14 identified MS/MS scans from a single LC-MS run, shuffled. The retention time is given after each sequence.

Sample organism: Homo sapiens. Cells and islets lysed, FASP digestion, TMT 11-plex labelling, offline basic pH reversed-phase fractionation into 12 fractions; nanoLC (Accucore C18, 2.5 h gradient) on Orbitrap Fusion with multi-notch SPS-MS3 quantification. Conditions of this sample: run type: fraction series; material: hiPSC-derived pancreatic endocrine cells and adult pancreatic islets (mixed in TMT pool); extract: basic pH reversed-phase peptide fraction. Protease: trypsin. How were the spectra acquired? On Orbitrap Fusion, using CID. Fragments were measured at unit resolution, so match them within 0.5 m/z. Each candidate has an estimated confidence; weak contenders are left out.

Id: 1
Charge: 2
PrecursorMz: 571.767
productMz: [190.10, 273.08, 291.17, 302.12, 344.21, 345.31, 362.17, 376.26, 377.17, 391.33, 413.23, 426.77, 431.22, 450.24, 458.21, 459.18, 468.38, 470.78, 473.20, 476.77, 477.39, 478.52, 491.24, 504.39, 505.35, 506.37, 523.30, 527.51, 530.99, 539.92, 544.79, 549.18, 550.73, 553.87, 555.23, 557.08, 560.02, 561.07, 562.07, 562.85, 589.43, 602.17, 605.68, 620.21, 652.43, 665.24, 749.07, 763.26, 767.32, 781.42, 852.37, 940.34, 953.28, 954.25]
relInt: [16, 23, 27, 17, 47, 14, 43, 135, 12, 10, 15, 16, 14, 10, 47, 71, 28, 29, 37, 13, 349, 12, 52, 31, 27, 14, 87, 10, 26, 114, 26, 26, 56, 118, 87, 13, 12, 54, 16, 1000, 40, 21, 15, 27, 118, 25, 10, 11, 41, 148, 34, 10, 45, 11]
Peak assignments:
562.85,precursor-18^2
477.39,y6^2
781.42,y4
376.26,y1
652.43,y3
523.30,y2
491.24,b4
344.21,b3-18
362.17,b3
767.32,b6
473.20,b4-18
852.37,y5
620.21,b5
291.17,b2
273.08,b2-18
602.17,b5-18
377.17,y1 isotope
Assignment: (+42.01)-M(+15.99)TAEEM(+15.99)K(+229.16)
Chance of being right: 99%
Elution time: 10.1 minutes

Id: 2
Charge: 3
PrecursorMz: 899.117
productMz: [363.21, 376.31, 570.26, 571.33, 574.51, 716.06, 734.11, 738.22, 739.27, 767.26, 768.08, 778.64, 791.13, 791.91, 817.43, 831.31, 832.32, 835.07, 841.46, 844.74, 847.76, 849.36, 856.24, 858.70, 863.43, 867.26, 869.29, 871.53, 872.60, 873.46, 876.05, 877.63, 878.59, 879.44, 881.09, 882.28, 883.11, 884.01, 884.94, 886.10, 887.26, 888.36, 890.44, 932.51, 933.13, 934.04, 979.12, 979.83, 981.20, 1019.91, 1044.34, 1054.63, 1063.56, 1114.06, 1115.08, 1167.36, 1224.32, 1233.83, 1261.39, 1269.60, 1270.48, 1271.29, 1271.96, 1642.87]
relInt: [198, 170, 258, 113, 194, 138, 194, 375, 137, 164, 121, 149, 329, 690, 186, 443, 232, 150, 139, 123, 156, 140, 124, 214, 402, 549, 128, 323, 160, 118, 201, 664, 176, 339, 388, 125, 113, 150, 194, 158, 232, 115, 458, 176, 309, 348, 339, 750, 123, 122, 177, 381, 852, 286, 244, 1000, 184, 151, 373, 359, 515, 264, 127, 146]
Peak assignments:
1167.36,b13^2
979.83,b10^2
867.26,y12^2
831.31,b3
1054.63,y15^2
738.22,y6
1261.39,b15^2
933.13,y13^2
832.32,b3 isotope
363.21,y3
734.11,b6^2 or b12-18^3
1044.34,b11^2
778.64,b13^3
739.27,y6 isotope
Assignment: (+229.16)-K(+229.16)EDMFK(+229.16)DNFDEMDTSR
Chance of being right: 99%
Elution time: 83.0 minutes

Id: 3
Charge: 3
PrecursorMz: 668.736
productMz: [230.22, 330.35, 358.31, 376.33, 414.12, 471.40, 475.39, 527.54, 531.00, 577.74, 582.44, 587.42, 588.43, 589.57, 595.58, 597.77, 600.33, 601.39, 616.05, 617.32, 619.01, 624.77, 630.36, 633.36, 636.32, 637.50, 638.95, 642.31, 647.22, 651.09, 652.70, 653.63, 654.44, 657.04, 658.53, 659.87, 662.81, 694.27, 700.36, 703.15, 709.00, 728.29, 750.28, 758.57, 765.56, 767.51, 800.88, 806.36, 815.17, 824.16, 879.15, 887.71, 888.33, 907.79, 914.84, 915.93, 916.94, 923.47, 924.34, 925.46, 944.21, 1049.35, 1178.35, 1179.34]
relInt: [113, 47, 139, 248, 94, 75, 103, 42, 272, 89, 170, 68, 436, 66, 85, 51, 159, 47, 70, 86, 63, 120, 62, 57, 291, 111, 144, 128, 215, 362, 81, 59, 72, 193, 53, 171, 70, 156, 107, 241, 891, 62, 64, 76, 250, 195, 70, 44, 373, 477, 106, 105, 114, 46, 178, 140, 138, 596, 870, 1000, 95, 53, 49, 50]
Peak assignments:
709.00,b8^2
824.16,y10^2
588.43,y3
815.17,b10^2
651.09,b7^2
531.00,y5^2
765.56,b9^2
376.33,y1
703.15,y8^2
767.51,y9^2
582.44,b3-18
600.33,b3
638.95,y7^2
358.31,b1
475.39,y2
595.58,y6^2
758.57,y9-18^2
471.40,b2
662.81,precursor-18^3
589.57,y3 isotope
728.29,b4
330.35,a1
601.39,b3 isotope
Assignment: (+229.16)-QLEQSEK(+229.16)DLVK(+229.16)
Chance of being right: 99%
Elution time: 53.8 minutes

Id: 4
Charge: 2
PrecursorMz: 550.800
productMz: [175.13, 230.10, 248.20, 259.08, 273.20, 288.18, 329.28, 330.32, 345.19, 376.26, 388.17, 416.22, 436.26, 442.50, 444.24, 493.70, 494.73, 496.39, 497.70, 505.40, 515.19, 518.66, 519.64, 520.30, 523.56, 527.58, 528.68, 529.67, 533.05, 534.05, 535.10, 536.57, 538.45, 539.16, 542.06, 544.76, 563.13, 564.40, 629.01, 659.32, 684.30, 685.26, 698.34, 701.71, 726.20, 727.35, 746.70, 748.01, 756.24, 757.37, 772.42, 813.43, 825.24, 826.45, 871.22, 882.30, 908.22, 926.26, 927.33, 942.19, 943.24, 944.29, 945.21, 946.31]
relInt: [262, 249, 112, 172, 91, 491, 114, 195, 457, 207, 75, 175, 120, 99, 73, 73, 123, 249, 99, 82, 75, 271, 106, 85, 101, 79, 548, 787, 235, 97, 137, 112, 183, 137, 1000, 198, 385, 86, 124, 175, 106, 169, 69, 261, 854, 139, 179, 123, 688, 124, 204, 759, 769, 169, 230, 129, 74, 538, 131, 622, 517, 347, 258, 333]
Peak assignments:
542.06,precursor-18^2
726.20,b4
825.24,b5
756.24,y6
926.26,b6
345.19,b1
563.13,b3
416.22,b2
685.26,y5
727.35,b4 isotope
535.10,a3
927.33,b6 isotope
757.37,y6 isotope
388.17,a2
908.22,b6-18
698.34,a4
Assignment: (+229.16)-DAFYVTR
Chance of being right: 99%
Elution time: 31.4 minutes

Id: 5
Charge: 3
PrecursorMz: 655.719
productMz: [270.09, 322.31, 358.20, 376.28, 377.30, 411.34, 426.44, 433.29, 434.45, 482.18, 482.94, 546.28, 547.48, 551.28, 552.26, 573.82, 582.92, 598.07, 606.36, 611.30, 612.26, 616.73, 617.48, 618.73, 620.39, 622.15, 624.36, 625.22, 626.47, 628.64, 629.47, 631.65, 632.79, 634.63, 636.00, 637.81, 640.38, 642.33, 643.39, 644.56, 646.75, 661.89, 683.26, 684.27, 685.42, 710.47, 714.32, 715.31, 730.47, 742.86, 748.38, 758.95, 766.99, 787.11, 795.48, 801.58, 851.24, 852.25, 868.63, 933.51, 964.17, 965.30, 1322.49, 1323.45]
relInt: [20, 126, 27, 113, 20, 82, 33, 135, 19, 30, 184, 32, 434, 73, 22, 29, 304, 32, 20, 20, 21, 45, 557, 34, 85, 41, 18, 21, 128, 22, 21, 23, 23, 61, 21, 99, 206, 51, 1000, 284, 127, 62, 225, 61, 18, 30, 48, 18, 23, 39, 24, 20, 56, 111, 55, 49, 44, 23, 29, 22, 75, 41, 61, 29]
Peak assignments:
643.39,y4
617.48,b10-18^2
547.48,b8^2
582.92,b9^2
644.56,y4 isotope
683.26,b4
482.94,b7^2
433.29,y2
626.47,b10^2
322.31,y4^2
376.28,y1
661.89,b11^2
684.27,b4 isotope
1322.49,b11
766.99,b13^2
801.58,y6
714.32,y5
546.28,y3
710.47,b12^2
1323.45,b11 isotope
377.30,y1 isotope
434.45,y2 isotope
715.31,y5 isotope
Assignment: (+229.16)-QPEVPALEASAPLGK(+229.16)
Chance of being right: 99%
Elution time: 114.7 minutes

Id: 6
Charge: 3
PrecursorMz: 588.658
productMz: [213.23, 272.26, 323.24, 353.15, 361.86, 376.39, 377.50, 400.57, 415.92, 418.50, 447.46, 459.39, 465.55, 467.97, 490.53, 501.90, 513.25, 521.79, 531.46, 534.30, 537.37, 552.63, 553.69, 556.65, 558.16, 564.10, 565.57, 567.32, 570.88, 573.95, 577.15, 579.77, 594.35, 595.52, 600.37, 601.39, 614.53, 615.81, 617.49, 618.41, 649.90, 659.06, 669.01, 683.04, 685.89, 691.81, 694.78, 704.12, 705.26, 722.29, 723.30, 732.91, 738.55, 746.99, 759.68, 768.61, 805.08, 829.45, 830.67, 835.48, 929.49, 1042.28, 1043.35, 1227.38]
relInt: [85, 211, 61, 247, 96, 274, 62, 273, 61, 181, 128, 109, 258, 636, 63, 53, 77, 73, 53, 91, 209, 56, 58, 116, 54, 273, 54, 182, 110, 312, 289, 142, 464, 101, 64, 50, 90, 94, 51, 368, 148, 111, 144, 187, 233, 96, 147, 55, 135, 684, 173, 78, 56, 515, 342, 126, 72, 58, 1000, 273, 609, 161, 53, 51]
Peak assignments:
830.67,b6
722.29,y6
467.97,y8^2
929.49,b7
746.99,b12^2
594.35,y5
618.41,b4
573.95,y10^2
577.15,b9-18^2 or y5-17
835.48,y7
465.55,b7^2
272.26,y2
537.37,y4
683.04,b11^2
418.50,y7^2
723.30,y6 isotope
659.06,y12-18^2
595.52,y5 isotope
361.86,y6^2
614.53,b10^2
521.79,b8^2
600.37,b4-18
531.46,b3
617.49,y11^2
Assignment: (+229.16)-LSTSPDVIQGHQPR
Chance of being right: 99%
Elution time: 38.7 minutes

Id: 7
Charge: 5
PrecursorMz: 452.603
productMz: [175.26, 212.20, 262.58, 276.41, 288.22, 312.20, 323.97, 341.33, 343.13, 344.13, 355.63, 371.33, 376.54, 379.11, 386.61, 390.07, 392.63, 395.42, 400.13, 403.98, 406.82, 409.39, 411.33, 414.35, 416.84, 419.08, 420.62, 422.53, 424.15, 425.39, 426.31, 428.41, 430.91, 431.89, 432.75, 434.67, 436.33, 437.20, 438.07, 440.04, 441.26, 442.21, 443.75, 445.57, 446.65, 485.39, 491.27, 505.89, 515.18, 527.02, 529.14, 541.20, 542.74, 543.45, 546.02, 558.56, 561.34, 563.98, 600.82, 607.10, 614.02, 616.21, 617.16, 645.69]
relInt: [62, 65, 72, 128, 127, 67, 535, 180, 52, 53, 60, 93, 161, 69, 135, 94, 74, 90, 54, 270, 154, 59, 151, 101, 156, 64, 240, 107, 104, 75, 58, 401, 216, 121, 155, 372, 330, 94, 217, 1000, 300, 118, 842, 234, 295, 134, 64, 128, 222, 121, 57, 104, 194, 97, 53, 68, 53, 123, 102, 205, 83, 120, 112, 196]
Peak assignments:
645.69,b9^2
542.74,y8^2
341.33,b4^2
406.82,b5^2
312.20,y2
175.26,y1
Assignment: (+229.16)-GQHEMSEM(+15.99)DGRWEEHR
Chance of being right: 90%
Close rivals: (+229.16)-GQHEM(+15.99)SEMDGRWEEHR (5%)
The site of the modification is ambiguous.
Elution time: 10.7 minutes

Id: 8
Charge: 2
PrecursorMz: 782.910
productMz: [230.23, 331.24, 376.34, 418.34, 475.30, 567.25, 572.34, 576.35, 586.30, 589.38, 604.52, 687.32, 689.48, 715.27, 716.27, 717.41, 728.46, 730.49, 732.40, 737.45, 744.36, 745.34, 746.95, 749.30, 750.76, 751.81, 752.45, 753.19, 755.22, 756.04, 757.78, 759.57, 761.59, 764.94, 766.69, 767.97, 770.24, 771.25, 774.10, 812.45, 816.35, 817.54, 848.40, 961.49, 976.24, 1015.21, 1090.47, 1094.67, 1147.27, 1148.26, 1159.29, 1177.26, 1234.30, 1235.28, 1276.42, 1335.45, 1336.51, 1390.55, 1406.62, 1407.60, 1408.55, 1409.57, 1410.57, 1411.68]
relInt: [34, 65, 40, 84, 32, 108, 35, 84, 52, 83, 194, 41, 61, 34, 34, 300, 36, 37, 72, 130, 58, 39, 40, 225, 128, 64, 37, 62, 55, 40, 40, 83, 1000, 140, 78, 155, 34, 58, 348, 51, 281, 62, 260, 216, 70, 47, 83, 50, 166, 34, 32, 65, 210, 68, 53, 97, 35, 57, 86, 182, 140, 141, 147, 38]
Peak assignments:
774.10,precursor-18^2
717.41,b4
816.35,b5
848.40,y8
749.30,y7
961.49,y9
1234.30,y11
604.52,b3
1147.27,y10
418.34,b2
576.35,a3
589.38,y6
1090.47,b7
732.40,y7-17
1235.28,y11 isotope
331.24,b1
817.54,b5 isotope
689.48,a4
1390.55,b11
586.30,b3-18
572.34,y6-17
1148.26,y10 isotope
475.30,y5
Assignment: (+229.16)-TSWLVC(+57.02)NSVGGR
Chance of being right: 99%
Elution time: 66.8 minutes

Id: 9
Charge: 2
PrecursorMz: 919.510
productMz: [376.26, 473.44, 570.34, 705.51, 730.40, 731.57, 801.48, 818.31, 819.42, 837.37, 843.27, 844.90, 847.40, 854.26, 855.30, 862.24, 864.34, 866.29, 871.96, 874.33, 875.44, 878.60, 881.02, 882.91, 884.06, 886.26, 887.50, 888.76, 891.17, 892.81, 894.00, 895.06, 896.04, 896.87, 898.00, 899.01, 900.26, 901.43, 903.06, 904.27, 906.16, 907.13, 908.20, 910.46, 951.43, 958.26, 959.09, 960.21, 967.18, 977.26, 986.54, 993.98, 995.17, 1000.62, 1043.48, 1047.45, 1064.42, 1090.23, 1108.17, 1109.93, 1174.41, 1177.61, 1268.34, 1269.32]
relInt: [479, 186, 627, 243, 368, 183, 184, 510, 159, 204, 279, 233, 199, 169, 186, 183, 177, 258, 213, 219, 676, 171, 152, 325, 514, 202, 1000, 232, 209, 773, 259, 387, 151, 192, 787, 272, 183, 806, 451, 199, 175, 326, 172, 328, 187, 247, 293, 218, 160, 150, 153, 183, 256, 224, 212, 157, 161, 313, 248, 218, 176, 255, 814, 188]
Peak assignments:
1268.34,b9
570.34,y3
376.26,y1
730.40,y4
910.46,precursor-18^2
843.27,y5
995.17,b7
1269.32,b9 isotope
731.57,y4 isotope
1174.41,y8
977.26,b7-18
Assignment: (+229.16)-FSSLTETLC(+57.02)PPK(+229.16)
Chance of being right: 99%
Elution time: 129.3 minutes

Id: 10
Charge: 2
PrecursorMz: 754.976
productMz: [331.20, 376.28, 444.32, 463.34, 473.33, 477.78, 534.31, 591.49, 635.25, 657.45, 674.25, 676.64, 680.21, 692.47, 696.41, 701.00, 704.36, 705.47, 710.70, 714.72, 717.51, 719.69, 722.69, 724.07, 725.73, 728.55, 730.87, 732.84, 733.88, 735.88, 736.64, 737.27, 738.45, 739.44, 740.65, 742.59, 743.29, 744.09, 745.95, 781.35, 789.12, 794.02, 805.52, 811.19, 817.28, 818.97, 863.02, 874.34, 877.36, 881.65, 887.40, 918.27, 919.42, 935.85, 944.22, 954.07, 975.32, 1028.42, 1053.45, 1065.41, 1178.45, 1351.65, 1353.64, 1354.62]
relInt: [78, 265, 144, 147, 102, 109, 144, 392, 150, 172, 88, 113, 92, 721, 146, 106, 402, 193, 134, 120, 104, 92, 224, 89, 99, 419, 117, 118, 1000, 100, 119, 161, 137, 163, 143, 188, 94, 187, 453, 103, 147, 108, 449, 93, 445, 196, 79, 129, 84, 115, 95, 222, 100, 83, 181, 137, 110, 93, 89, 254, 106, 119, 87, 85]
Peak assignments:
692.47,y5
745.95,precursor-18^2
805.52,y6
817.28,b5
704.36,b4
591.49,b3
376.28,y1
705.47,b4 isotope
635.25,y4
463.34,y2
444.32,b2
534.31,y3
331.20,b1
Assignment: (+229.16)-TLFLLGTASK(+229.16)
Chance of being right: 99%
Elution time: 141.5 minutes

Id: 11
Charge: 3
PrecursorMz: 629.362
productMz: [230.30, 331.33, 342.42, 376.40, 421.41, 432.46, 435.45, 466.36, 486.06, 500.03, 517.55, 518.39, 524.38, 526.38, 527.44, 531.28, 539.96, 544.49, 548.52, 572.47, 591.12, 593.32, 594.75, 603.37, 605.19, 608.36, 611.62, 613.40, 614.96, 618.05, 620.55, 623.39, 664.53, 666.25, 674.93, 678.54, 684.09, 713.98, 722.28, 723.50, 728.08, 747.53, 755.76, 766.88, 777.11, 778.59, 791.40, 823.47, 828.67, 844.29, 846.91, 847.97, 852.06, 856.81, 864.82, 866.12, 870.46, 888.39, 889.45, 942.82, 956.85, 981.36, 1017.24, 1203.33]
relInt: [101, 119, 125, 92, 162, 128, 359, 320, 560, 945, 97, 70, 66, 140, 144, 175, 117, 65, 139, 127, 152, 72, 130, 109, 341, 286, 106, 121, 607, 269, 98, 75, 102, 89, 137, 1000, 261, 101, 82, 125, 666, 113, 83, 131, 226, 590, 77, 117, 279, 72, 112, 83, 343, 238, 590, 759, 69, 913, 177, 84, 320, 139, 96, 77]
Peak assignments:
678.54,y6 or b10^2
500.03,b7^2
888.39,y8
728.08,b11^2
778.59,y14^2
435.45,b6^2
605.19,b9^2
856.81,b14^2
889.45,y8 isotope
531.28,y5
527.44,b3
548.52,b8^2
432.46,y4
723.50,b5-17
342.42,b4^2
331.33,b1
791.40,y7
623.39,precursor-18^3
593.32,y11-18^2
870.46,y8-18
Assignment: (+229.16)-TPVRGEEPIFVVTGR
Chance of being right: 98%
Elution time: 76.2 minutes

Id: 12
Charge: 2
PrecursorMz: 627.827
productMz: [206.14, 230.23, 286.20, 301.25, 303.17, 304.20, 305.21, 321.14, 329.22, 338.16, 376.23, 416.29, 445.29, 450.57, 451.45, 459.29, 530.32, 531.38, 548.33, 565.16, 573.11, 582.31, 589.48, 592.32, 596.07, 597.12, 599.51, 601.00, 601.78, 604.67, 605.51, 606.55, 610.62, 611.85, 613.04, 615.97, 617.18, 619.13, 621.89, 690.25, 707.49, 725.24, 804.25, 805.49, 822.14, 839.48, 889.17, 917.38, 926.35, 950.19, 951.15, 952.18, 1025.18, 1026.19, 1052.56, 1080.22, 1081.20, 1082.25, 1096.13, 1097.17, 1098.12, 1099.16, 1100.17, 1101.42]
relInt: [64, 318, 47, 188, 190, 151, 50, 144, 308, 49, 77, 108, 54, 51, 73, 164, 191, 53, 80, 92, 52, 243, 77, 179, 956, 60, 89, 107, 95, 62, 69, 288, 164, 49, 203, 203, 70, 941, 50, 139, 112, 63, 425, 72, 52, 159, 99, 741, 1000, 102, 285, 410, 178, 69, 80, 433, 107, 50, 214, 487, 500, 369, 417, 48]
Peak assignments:
926.35,y7
619.13,precursor-18^2
917.38,b6
804.25,b5
329.22,b1
530.32,b3
301.25,a1
839.48,y6
321.14,y2-17
690.25,b4
416.29,b2
565.16,y4
548.33,y4-17
451.45,y3
725.24,y5
531.38,b3 isotope
338.16,y2
Assignment: (+229.16)-VSNC(+57.02)NLYR
Chance of being right: 99%
Elution time: 19.6 minutes

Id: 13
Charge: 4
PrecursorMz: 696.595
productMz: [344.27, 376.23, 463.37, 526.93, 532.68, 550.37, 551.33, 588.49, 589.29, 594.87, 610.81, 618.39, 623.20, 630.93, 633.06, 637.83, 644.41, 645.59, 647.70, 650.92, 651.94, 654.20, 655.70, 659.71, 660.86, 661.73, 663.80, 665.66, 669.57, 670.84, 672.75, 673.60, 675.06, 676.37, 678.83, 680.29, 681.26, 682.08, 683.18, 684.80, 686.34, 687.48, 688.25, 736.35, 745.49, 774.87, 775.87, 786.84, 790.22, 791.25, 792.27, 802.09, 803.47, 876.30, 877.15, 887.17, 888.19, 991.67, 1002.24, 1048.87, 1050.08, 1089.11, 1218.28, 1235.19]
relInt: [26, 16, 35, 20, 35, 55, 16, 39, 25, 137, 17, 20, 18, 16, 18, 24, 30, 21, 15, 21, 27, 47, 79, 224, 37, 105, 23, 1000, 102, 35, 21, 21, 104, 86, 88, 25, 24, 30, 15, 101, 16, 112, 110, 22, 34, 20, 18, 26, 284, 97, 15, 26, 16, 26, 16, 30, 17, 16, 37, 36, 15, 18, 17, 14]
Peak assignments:
665.66,y16^3
790.22,b5
659.71,y16-18^3 or y16-17^3
594.87,y14^3 or b9^2
687.48,y4
661.73,b16^3 or y10-17^2
675.06,b4
669.57,y10^2 or y4-18
791.25,b5 isotope
550.37,y3
1002.24,b7
1048.87,b17^2
463.37,y2
344.27,y4^2
672.75,b10^2
551.33,y3 isotope
Assignment: (+229.16)-QTESDPDADRTTLNHADHSSK(+229.16)
Chance of being right: 99%
Elution time: 13.4 minutes

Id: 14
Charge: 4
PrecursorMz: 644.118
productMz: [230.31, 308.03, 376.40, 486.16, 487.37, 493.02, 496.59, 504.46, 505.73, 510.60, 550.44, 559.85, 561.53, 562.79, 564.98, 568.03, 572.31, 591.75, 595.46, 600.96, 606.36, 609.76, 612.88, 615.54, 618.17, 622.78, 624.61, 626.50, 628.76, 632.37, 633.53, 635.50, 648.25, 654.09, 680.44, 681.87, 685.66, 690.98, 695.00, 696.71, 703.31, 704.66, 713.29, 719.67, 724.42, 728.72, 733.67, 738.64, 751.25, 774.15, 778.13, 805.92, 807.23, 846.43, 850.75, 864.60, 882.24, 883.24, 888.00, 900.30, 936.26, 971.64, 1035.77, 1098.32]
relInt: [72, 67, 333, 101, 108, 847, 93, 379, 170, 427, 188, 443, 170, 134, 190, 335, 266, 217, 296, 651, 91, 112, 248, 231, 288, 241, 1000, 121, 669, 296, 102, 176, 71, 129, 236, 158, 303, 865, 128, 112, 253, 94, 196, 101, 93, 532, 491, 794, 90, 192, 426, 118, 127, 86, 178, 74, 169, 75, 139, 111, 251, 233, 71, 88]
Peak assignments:
624.61,b13^3
690.98,b15^3
493.02,b9^3
738.64,b9^2
600.96,b12^3
728.72,y9^2
733.67,b16^3
559.85,b8^2
510.60,b7^2
778.13,y10^2
504.46,y2
568.03,b11^3
376.40,y1
632.37,y3
703.31,y4
936.26,b13^2
971.64,b14^2
564.98,y11^3
695.00,y15^3
487.37,y2-17
633.53,y3 isotope
751.25,b5
846.43,y11^2
864.60,b6-18
648.25,b14^3
1035.77,b15^2
Assignment: (+229.16)-FDATSMHVK(+229.16)PQVAAQQK(+229.16)
Chance of being right: 99%
Elution time: 71.5 minutes